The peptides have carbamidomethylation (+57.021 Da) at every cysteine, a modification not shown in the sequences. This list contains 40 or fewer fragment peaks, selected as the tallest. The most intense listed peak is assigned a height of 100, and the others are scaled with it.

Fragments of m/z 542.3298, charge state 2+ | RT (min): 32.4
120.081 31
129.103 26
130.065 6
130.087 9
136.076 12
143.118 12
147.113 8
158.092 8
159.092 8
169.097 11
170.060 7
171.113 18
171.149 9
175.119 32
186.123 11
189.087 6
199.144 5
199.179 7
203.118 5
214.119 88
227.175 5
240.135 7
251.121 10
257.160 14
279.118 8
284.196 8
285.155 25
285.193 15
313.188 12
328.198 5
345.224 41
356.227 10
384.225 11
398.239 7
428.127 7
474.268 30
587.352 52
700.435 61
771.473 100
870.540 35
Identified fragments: 143.118 [int. VA-CO]; 158.092 [y1-NH3]; 171.113 [int. VA]; 171.149 [int. VV-CO]; 175.119 [y1]; 186.123 [a3]; 199.144 [int. VV]; 214.119 [b3]; 284.196 [int. VAL]; 285.193 [a4]; 313.188 [b4]; 328.198 [y3-NH3]; 345.224 [y3]; 356.227 [a5]; 384.225 [b5]; 587.352 [y5]; 700.435 [y6]; 771.473 [y7]; 870.540 [y8]
Proposed peptide: GGVVALVE(+14.02)GLR (confidence 30%) / another sequence or form (confidence 70%)
Observed mass: 1082.645 Da

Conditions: Proteolytic enzyme: trypsin. Acquired on Q Exactive.